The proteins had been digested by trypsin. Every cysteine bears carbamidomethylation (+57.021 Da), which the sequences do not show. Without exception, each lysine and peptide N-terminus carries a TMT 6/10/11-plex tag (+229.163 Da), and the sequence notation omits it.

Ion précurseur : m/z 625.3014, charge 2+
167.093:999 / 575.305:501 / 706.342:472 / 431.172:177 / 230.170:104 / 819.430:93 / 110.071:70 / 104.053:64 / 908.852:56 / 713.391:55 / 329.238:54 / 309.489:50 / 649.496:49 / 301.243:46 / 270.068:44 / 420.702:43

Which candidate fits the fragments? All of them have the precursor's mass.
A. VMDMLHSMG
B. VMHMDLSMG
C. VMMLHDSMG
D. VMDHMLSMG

Answer: A

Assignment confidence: 0.98
Fragment annotation:
104.053: imm(M)
110.071: imm(H)
230.170: tag ion
301.243: a1
329.238: b1
431.172: y4
575.305: b3
706.342: b4
819.430: b5